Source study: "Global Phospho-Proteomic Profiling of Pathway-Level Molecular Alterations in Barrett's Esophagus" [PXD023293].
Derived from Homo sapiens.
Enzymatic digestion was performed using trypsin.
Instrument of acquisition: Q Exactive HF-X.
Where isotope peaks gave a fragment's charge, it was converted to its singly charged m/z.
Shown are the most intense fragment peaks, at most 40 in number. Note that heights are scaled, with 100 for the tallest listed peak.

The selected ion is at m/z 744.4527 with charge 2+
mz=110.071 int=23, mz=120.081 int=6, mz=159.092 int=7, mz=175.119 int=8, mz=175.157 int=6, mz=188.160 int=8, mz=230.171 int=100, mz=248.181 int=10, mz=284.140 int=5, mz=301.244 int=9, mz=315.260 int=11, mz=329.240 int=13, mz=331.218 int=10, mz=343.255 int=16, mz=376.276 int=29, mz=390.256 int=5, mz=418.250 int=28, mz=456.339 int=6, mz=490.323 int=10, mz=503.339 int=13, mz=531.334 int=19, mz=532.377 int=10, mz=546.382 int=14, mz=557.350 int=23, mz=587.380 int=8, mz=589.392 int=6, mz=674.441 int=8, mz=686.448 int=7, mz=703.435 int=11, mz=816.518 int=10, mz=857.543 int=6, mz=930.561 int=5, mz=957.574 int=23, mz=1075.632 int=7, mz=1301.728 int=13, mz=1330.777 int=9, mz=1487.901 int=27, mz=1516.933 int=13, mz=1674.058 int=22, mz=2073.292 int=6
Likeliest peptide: (tmt)-TSLPWQGLK(tmt) [0.99]
Mods: a TMT 6/10/11-plex tag on the N-terminus and a TMT 6/10/11-plex tag on K9
Chemical formula: C64[13C]8H116N14[15N]2O17
Bond coverage: 6 of 8
Source protein: Casein kinase I isoform alpha (CSNK1A1, P48729)
Protein positions: 217-225
Taxon: Homo sapiens
Precursor neutral mass: 1486.891 Da
Order not fixed by the main ion series: P4-W5, G7-L8
What each peak is:
159.092	immonium W
230.171	cleaved tag
331.218	b1
376.276	y1
390.256	a2
418.250	b2
503.339	a3
531.334	b3
546.382	y3
674.441	y4
957.574	y6
1487.901	parent